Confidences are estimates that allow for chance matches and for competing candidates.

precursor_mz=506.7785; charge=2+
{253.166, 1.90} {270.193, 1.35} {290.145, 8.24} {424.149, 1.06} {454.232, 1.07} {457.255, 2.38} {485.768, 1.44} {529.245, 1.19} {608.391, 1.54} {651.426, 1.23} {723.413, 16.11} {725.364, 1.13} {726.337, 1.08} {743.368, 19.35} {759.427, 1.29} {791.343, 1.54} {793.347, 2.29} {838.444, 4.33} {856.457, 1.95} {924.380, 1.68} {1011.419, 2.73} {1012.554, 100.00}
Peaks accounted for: precursor = 1012.554, y7 = 743.368, b7 = 723.413, y2 = 290.145, b8 = 838.444, b2-17 = 253.166, b6 = 608.391, b2 = 270.193, y7-18 = 725.364, y7-17 = 726.337, internal PGLAD = 454.232
Peptide candidates:
- IRPGLADDR	0.99
Molecular formula: C42H73N15O14; Matched intensity: 89%; Protein: Phosphate regulon transcriptional regulatory protein PhoB (phoB, A0A0H3C4Z4); Protein's organism: Caulobacter vibrioides; Stretches of unproven order: I1-R2, P3-A6

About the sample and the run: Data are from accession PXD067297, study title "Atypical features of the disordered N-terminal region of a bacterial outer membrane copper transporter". Sampled organism(s): Caulobacter vibrioides NA1000. Protease: trypsin. Data were collected on timsTOF Pro.